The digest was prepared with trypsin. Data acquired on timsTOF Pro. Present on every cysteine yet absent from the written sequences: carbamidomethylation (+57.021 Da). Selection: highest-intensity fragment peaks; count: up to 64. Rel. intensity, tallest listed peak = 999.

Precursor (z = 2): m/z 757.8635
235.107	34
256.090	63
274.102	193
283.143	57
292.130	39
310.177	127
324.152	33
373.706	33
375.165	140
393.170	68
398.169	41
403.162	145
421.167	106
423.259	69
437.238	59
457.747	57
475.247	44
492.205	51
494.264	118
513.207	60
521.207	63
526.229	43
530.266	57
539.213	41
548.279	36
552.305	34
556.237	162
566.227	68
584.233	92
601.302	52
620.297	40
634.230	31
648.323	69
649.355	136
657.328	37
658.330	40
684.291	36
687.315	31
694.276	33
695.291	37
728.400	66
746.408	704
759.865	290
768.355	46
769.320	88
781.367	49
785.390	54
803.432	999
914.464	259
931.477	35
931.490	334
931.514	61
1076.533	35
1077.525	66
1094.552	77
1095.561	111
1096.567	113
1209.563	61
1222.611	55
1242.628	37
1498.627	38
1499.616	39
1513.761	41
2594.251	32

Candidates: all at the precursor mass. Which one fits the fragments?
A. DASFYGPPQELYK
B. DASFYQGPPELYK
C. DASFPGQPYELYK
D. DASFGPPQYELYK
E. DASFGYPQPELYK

B
Matching b and y ions: 8 for A, 13 for B, 6 for C, 6 for D and 7 for E.

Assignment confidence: 0.99
What each peak is: 235.11 int. SF; 256.09 b3-H2O; 274.10 b3; 292.13 int. YQ; 310.18 y2; 373.71 y6²⁺; 398.17 int. SFY; 403.16 b4-H2O; 421.17 b4; 423.26 y3; 437.24 int. PPEL; 526.23 int. SFYQ; 552.31 y4; 556.24 a5; 566.23 b5-H2O; 584.23 b5; 649.36 y5; 694.28 b6-H2O; 728.40 y6-H2O; 746.41 y6; 769.32 b7; 803.43 y7; 914.46 y8-NH3; 931.49 y8; 1076.53 y9-H2O; 1077.53 y9-NH3; 1094.55 y9